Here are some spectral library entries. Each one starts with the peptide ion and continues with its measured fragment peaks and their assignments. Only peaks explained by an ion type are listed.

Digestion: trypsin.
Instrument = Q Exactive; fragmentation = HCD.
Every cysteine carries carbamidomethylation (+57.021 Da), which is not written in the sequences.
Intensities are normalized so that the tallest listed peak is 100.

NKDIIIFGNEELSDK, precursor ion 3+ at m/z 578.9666
120.081 100 <imm(F)>
129.102 69 <y1-H2O>
130.086 20 <y1-NH3>
147.113 35 <y1>
243.145 9 <b2>
244.130 6 <y2-H2O>
262.140 8 <y2>
349.172 17 <y3>
358.173 9 <b3>
462.255 9 <y4>
471.257 15 <b4>
556.346 9 <a5>
584.340 22 <b5>
591.302 8 <y5>
834.385 6 <y7>
891.411 12 <y8>
1038.485 12 <y9>
Confidence in the match: 0.99

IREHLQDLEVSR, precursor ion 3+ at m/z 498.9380
158.093 12 <y1-NH3>
175.119 44 <y1>
245.125 10 <y2-NH3>
253.166 10 <b2-NH3>
262.152 11 <y2>
268.652 10 <b4++>
361.220 24 <y3>
389.223 13 <b6++>
399.233 14 <b3>
438.222 12 <b7-NH3++>
446.736 22 <b7++>
472.252 9 <y4-H2O>
490.262 39 <y4>
508.300 33 <a4>
536.296 100 <b4>
603.347 36 <y5>
621.382 15 <a5>
649.381 28 <b5>
718.375 42 <y6>
829.409 16 <y7-NH3>
846.428 23 <y7>
892.471 11 <b7>
Confidence in the match: 0.99